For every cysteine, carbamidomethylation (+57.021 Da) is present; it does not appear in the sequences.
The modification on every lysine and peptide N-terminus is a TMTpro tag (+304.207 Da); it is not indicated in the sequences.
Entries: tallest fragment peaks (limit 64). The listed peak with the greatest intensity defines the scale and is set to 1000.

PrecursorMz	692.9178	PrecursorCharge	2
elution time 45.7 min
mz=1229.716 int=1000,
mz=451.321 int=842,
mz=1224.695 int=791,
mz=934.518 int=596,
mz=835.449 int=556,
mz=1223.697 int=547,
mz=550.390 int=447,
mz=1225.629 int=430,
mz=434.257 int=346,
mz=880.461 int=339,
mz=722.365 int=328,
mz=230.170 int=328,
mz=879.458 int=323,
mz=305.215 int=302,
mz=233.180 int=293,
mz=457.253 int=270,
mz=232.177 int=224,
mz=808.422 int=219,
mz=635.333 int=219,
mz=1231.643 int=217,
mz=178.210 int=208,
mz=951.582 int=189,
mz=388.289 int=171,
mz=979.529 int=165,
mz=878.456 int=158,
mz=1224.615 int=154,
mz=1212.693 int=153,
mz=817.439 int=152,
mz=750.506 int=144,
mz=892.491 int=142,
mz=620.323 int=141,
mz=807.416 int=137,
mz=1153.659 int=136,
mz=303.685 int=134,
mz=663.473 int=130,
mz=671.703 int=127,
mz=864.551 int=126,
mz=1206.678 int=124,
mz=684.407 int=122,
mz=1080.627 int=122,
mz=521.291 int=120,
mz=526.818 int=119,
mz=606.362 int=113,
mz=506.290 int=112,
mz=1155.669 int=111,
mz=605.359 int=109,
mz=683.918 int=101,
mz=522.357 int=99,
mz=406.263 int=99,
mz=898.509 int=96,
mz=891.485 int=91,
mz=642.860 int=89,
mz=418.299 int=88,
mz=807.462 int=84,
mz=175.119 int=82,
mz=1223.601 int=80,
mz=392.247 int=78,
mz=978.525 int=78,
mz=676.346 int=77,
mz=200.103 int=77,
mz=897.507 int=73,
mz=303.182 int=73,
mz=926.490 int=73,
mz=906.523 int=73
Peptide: ESNSIVK (99%)
Formula: C48[13C]14H107N11[15N]4O19
Mass error: -0.6 ppm
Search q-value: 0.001
Source protein: Coatomer subunit beta' (Copb2, O55029)
Species: Mus musculus
Neutral mass: 1383.821 Da
Residues whose order the peaks leave open: none
Peaks accounted for:
305.22: intact tag
406.26: a(1)
434.26: b(1)
451.32: y(1)
521.29: b(2)
550.39: y(2)
635.33: b(3)
663.47: y(3)
683.92: prec-H2O 2+
684.41: prec-NH3 2+
722.37: b(4)
750.51: y(4)
817.44: b(5)-H2O
835.45: b(5)
864.55: y(5)
906.52: a(6)
934.52: b(6)
951.58: y(6)

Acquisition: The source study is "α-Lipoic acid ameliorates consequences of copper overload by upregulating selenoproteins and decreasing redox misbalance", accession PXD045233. Species sampled: Mus musculus. The study tests whether alpha-lipoic acid (LA) mitigates copper overload in mouse 3T3-L1 preadipocytes lacking the copper transporter Atp7a, comparing it with the copper chelator bathocuproinedisulfonate (BCS). Wild type and Atp7a knockout cells were treated with or without LA or BCS for 10 days, and their proteomes were compared by TMT-labelled and DIA proteomics. Experimental condition: strain: 3T3-L1; material: preadipocytes; method: TMTpro labelling, no fractionation. Digestion was done with trypsin. Frag. method: HCD.